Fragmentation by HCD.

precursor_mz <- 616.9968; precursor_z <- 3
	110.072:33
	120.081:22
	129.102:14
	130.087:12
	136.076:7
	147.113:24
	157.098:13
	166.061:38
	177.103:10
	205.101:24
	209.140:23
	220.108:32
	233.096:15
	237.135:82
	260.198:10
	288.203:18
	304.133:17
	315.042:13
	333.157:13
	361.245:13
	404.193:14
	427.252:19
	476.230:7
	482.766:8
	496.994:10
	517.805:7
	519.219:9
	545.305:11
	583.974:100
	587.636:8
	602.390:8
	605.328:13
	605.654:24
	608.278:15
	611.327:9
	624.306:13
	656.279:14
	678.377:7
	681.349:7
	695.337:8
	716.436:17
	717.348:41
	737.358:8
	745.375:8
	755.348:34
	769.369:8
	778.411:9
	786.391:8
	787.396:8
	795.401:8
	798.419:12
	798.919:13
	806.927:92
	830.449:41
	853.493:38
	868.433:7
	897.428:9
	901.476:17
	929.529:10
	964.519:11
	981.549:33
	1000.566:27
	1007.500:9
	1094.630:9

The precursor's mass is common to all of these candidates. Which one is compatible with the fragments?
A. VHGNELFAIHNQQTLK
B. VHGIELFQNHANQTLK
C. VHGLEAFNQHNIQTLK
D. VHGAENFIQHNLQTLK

VHGAENFIQHNLQTLK, listed as D.

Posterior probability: 99%
Ions assigned:
* 110.072 = imm. H
* 120.081 = imm. F
* 129.102 = y1-H2O
* 130.087 = y1-NH3
* 147.113 = y1
* 209.140 = a2
* 237.135 = b2
* 260.198 = y2
* 361.245 = y3
* 427.252 = y7^2
* 476.230 = b5-H2O
* 482.766 = y8-NH3^2
* 583.974 = y15^3
* 602.390 = y5
* 608.278 = b6
* 611.327 = parent-NH3^3
* 624.306 = b11^2
* 678.377 = y11^2
* 716.436 = y6
* 755.348 = b7
* 778.411 = y13^2
* 786.391 = b14-H2O^2
* 795.401 = b14^2
* 798.419 = y14-NH3^2
* 798.919 = y14-NH3^2+i
* 806.927 = y14^2
* 853.493 = y7
* 868.433 = b8
* 964.519 = y8-NH3
* 981.549 = y8
* 1094.630 = y9